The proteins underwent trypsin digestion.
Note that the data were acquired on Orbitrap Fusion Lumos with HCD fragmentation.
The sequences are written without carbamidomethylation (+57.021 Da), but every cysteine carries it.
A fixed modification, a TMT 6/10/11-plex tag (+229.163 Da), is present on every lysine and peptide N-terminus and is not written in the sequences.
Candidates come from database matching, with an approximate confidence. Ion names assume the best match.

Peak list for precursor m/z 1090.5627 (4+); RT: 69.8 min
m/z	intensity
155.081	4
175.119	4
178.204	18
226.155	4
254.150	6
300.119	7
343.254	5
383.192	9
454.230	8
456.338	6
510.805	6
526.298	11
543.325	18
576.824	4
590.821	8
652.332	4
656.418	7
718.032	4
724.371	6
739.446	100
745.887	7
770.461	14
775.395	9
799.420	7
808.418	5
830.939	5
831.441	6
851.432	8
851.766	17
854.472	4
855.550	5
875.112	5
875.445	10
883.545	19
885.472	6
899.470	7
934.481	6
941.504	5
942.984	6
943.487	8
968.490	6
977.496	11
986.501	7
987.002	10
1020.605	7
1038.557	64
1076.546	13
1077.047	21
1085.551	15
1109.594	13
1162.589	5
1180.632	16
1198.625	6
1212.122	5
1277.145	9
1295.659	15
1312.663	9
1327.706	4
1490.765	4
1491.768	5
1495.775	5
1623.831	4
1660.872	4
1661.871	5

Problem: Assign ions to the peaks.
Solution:
- 155.081: int(PG)
- 175.119: y1
- 254.150: int(PGV)
- 300.119: int(PSD)
- 343.254: b1
- 383.192: int(SPTP)
- 454.230: int(PGVEA)
- 456.338: b2
- 510.805: b7 2+
- 526.298: y5-NH3
- 543.325: y5
- 590.821: b8 2+
- 656.418: b4
- 739.446: y7
- 745.887: b10 2+
- 770.461: b5
- 775.395: b19 3+
- 808.418: b20 3+
- 830.939: b12 2+
- 831.441: b12 2+ isotope
- 851.432: b21 3+
- 851.766: b21 3+ isotope
- 854.472: y8
- 855.550: a6
- 875.112: b22 3+
- 875.445: b22 3+ isotope
- 883.545: b6
- 899.470: b13 2+
- 941.504: y9
- 942.984: b14 2+
- 943.487: b14 2+ isotope
- 977.496: b15-H2O 2+
- 986.501: b15 2+
- 987.002: b15 2+ isotope
- 1020.605: b7
- 1038.557: y10
- 1076.546: b17-H2O 2+
- 1077.047: b17-NH3 2+
- 1085.551: b17 2+
- 1109.594: y11
- 1162.589: b19 2+
- 1180.632: b8
- 1212.122: b20 2+
- 1295.659: y13
- 1327.706: b9
- 1490.765: b10
- 1491.768: b10 isotope
- 1495.775: y15
- 1623.831: y17
- 1660.872: b12
- 1661.871: b12 isotope

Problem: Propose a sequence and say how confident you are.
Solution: LLAENIHCFYLGHSSPTPGVEALGASLDAAPSDPVPASLR
Estimated probability: 0.99

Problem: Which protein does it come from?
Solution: Long-chain fatty acid transport protein 5 (Slc27a5, Q4LDG0), residues 241 to 280.